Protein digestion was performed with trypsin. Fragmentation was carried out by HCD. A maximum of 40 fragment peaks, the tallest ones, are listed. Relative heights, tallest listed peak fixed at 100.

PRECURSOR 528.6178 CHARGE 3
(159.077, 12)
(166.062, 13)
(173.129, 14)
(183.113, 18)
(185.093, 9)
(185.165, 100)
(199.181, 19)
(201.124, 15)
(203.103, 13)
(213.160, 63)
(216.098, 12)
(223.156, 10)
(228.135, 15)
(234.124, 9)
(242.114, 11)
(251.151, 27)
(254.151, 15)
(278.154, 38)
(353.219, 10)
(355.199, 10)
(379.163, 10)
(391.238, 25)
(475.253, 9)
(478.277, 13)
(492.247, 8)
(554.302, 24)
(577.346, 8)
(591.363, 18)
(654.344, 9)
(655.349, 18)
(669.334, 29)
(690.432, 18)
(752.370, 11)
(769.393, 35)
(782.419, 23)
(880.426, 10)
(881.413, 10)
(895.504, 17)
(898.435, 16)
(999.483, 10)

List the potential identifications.
VLISATTENTYLMK [99%]

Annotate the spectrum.
278.15 is y2 | 391.24 is y3 | 554.30 is y4 | 655.35 is y5 | 769.39 is y6 | 898.44 is y7 | 999.48 is y8 | 213.16 is b2 | 752.37 is y6-NH3 | 880.43 is y7-H2O | 881.41 is y7-NH3 | 185.17 is a2 | 159.08 is internal SA | 173.13 is internal IS-CO | 183.11 is internal IS-H2O | 185.09 is internal TT-H2O | 201.12 is internal IS | 203.10 is internal TT | 216.10 is internal NT | 379.16 is internal NTY | 492.25 is internal NTYL
Apparently also in the isolation window: IHINLVIIGHVDGGK [z=3] - 251.15 is b2 | 475.25 is y5 | 478.28 is b4 | 591.36 is b5 | 669.33 is y7 | 690.43 is b6 | 782.42 is y8 | 895.50 is y9